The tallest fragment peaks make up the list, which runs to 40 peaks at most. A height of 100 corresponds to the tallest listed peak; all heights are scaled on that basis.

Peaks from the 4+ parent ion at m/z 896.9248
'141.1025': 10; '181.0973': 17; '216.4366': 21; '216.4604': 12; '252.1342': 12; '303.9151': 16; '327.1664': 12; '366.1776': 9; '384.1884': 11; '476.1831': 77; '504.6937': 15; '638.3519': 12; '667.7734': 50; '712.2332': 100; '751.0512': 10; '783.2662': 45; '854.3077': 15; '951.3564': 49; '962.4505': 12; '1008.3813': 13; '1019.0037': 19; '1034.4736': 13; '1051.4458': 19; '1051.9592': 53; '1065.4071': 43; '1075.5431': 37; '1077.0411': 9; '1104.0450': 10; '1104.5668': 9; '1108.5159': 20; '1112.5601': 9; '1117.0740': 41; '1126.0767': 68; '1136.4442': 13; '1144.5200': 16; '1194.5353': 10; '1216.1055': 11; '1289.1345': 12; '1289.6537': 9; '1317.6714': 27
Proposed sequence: KLQLGTSQEGQGQTGSHGELLTPTAGGPAAGC[+57.0215]C[+57.0215]C[+57.0215]R [0.90]
Mods: carbamidomethylation on C32, carbamidomethylation on C33 and carbamidomethylation on C34 | Calculated mass: 3583.6566 Da | Cleavages seen: 11 of 34 | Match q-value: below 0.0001 | From protein: Calcium/calmodulin-dependent protein kinase type 1 (Camk1, Q91YS8)
Explained peaks: 712.2332 = y5 | 476.1831 = y8++ | 1126.0767 = b22++ | 667.7734 = y13++ | 951.3564 = y8 | 783.2662 = y6 | 1065.4071 = y10 | 1117.0740 = b22-H2O++ | 1075.5431 = b21++ | 1317.6714 = b27++ | 1019.0037 = b20++ | 504.6937 = y9++ | 854.3077 = y7 | 1008.3813 = y9 | 1136.4442 = y11 | 1289.1345 = b26++ | 962.4505 = b19++ | 327.1664 = int. PTAG | 384.1884 = int. PTAGG | 1216.1055 = b24-H2O++ | 751.0512 = b22+++

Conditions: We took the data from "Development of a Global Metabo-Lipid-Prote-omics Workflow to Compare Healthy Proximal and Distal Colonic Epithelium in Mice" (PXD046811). In terms of species, the sample is from Mus musculus. Experimental condition: genotype: wild type; health: healthy. The protein sample was treated with trypsin for digestion. Spectra from Q Exactive HF-X, fragmentation method HCD.